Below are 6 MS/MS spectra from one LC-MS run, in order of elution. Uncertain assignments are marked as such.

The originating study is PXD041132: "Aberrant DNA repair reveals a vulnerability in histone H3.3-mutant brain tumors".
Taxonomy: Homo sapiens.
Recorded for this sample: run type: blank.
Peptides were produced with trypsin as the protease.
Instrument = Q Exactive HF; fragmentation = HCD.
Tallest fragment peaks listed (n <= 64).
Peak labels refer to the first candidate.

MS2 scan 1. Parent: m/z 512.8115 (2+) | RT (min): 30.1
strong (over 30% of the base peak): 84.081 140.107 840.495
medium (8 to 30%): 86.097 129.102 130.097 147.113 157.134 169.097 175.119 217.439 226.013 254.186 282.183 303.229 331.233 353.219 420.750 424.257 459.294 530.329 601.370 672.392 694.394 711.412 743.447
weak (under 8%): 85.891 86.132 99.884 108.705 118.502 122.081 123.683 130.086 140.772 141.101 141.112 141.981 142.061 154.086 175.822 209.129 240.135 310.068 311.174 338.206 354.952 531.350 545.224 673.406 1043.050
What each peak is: 84.081 imm K-NH3 | 129.102 y1-H2O+ | 130.086 y1-NH3+ | 141.101 internal PA-CO | 147.113 y1+ | 157.134 a1+ | 169.097 internal PA | 240.135 internal PAA | 254.186 a2+ | 282.183 b2+ | 311.174 internal PAAA | 331.233 y2+ | 353.219 b3+ | 420.750 y9++ | 424.257 b4+ | 459.294 y4+ | 530.329 y5+ | 601.370 y6+ | 672.392 y7+ | 694.394 b8+ | 743.447 y8+ | 840.495 y9+
Best match: K[Propionyl]PAAAAGAK[Propionyl]K
Match confidence: 85%
Other candidates: none of these (15%)
PTMs: propionylation on K1 and propionylation on K9; Formula: C46H81N13O13; Calculated mass: 1023.6077 Da; Backbone bonds with an ion: 8 of 9

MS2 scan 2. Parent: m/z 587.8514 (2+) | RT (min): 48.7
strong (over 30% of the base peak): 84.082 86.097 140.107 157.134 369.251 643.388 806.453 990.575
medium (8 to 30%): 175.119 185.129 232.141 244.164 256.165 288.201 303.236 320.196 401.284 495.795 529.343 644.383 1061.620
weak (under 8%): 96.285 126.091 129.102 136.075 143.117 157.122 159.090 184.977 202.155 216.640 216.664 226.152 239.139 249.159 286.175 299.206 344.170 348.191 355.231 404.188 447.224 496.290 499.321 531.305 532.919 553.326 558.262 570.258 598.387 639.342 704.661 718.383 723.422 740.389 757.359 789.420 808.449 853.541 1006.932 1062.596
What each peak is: 86.097 imm L/I | 136.075 imm Y | 157.134 a2+ | 175.119 y1+ | 185.129 b2+ | 256.165 internal AK[Propionyl] | 288.201 y2+ | 320.196 internal K[Propionyl]Y-CO | 348.191 internal K[Propionyl]Y | 369.251 b3+ | 401.284 y3+ | 495.795 y7++ | 529.343 y4+ | 531.305 y8++ | 643.388 y5+ | 789.420 y6-NH3+ | 806.453 y6+ | 990.575 y7+ | 1061.620 y8+
Best match: LAK[Propionyl]YNQLLR
Match confidence: 90%
PTMs: propionylation on K3; Formula: C54H91N15O14; Calculated mass: 1173.6870 Da; Backbone bonds with an ion: 8 of 8

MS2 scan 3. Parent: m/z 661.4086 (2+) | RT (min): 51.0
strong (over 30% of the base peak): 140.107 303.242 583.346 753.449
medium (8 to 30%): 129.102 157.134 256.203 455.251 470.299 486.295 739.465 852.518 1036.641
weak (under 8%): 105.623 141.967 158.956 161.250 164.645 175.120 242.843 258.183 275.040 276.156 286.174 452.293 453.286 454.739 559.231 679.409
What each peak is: 129.102 y1-H2O+ | 157.134 a1+ | 258.183 a2+ | 276.156 y2+ | 286.174 b2+ | 452.293 b3-H2O+ | 470.299 b3+ | 486.295 y4+ | 583.346 y5+ | 679.409 y6-NH3+ | 739.465 b6+ | 753.449 y7+ | 852.518 y8+ | 1036.641 y9+
Best match: K[Propionyl]TK[Propionyl]VGLPPLEK
Match confidence: 85%
Other candidates: none of these (15%)
PTMs: propionylation on K1 and propionylation on K3; Formula: C62H108N14O17; Calculated mass: 1320.8017 Da; Backbone bonds with an ion: 6 of 10

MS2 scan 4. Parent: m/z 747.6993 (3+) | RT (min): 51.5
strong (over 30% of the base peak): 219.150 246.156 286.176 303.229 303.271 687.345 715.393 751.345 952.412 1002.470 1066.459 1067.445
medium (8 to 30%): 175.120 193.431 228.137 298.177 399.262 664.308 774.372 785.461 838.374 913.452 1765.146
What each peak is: 175.120 y1+ | 219.150 a2+ | 246.156 y2+ | 286.176 internal TK[Propionyl] | 399.262 internal TK[Propionyl]I | 664.308 y6+ | 687.345 y7-CH4SO+ | 751.345 y7+ | 774.372 y8-CH4SO+ | 838.374 y8+ | 952.412 y9+ | 1066.459 y10+
Best match: FVTK[Propionyl]INMNGINNSSGM[Oxidation]VDAR isolated at M+1
Match confidence: 40%
Other candidates: none of these (60%)

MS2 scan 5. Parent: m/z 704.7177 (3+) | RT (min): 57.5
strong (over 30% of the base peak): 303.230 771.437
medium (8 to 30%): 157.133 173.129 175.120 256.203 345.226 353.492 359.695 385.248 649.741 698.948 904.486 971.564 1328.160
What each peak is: 173.129 a2+ | 175.120 y1+ | 345.226 y3+ | 385.248 b3+ | 771.437 y7+ | 971.564 y9+
Best match: SLK[Propionyl]PGALSNSESIPTIDGLR isolated at M+1
Match confidence: 40%
Other candidates: none of these (60%)

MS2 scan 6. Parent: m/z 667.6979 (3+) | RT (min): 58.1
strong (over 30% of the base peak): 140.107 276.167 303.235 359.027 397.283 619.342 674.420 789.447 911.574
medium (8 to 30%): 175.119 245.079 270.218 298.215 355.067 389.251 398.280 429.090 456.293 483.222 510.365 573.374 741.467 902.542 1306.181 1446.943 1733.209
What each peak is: 175.119 y1+ | 245.079 internal ED | 270.218 internal LK[Propionyl]-CO | 276.167 y2+ | 298.215 internal LK[Propionyl] | 389.251 y3+ | 397.283 b3+ | 510.365 b4+ | 573.374 y4+ | 674.420 y5+ | 789.447 y6+ | 902.542 y7+
Best match: VLK[Propionyl]ISEEDELDTK[Propionyl]LTR
Match confidence: 90%
PTMs: propionylation on K3 and propionylation on K13; Formula: C87H149N21O32; Calculated mass: 2000.0678 Da; Backbone bonds with an ion: 9 of 15